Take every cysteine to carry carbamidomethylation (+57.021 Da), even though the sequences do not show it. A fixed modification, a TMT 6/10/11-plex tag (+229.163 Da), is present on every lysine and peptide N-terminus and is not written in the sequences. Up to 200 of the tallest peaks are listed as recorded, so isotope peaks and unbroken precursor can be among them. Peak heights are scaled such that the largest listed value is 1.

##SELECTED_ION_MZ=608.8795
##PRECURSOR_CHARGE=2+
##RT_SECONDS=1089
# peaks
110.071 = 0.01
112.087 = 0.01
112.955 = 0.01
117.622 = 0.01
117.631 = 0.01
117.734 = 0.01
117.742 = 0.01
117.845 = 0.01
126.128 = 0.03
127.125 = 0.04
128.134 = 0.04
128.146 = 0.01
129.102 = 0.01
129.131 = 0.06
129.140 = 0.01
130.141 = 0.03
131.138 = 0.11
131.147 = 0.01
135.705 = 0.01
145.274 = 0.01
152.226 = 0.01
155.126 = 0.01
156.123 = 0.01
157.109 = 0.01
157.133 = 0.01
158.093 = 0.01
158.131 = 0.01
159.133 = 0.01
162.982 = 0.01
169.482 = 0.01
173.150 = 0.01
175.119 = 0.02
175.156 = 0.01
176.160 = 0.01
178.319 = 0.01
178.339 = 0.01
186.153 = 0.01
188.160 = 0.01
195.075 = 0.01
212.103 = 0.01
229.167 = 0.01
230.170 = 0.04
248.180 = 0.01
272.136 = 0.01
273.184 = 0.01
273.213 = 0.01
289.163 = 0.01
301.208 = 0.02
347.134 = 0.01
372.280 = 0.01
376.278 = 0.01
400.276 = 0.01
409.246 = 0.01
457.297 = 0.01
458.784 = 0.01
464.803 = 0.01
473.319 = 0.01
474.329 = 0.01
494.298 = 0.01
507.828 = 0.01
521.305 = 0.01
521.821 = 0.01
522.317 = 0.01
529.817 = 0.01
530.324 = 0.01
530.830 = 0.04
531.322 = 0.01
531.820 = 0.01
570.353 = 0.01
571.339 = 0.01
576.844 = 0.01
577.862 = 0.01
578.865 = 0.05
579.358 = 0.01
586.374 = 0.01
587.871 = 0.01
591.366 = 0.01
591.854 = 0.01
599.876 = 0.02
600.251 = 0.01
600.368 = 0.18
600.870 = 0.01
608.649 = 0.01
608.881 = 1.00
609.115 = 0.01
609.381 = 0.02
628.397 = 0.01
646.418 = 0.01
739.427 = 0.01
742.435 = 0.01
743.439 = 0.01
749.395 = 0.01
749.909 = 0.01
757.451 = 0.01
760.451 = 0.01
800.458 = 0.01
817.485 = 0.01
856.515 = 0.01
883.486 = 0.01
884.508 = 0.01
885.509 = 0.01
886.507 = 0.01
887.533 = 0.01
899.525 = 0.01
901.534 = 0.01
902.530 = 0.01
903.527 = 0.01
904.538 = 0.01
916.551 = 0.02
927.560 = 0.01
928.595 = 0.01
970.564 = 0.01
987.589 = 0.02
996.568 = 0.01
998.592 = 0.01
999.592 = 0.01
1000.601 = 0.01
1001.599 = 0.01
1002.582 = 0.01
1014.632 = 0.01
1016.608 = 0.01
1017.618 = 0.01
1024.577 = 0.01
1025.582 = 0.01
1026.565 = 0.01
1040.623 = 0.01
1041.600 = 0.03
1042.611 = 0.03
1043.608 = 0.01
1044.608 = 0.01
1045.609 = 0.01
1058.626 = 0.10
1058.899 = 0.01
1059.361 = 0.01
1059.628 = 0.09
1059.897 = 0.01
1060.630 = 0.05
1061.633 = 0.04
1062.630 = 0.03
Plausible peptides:
1. AVGNKNR (prob. 99%)
Mods: only the fixed ones
Molecular formula: C46[13C]8H95N15[15N]2O14
Calculated mass: 1215.7453 Da
Mass error: -0.7 ppm
Explained intensity: 68%
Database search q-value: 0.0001
Source protein: ATP-dependent RNA helicase A (DHX9, Q08211)
Position in protein: 25-31
Neutral mass: 1215.744 Da
Order not fixed by the main ion series: none
What each peak is: 175.119: y_1; 289.163: y_2; 646.418: y_3; 817.485: y_5; 409.246: y_5²⁺; 916.551: y_6; 458.784: y_6²⁺; 301.208: b_1; 400.276: b_2; 457.297: b_3; 571.339: b_4; 928.595: b_5; 464.803: b_5²⁺; 521.821: b_6²⁺; 157.109: y_1-H2O; 158.093: y_1-NH3; 272.136: y_2-NH3; 743.439: y_4-NH3; 800.458: y_5-NH3; 899.525: y_6-NH3; 273.213: a_1; 372.280: a_2; 599.876: parent-H2O²⁺; 600.368: parent-NH3²⁺; 608.881: parent²⁺; 628.397: int(VGNK); 112.087: Imm-R-NH3; 230.170: tag ion; 126.128: reporter ion; 127.125: reporter ion; 128.134: reporter ion; 129.131: reporter ion; 129.140: reporter ion; 130.141: reporter ion; 131.138: reporter ion; 131.147: reporter ion; 600.870: parent-NH3²⁺ iso1; 609.381: parent²⁺ iso1

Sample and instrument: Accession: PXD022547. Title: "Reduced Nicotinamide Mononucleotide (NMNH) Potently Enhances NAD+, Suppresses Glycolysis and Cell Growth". Organism: Homo sapiens. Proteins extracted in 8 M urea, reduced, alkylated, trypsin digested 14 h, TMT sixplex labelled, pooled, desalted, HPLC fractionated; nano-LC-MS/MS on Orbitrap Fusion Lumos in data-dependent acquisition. Conditions of this sample: material: cultured cells. Digestion enzyme: trypsin. MS2 spectra: HCD, acquired on Orbitrap Fusion Lumos.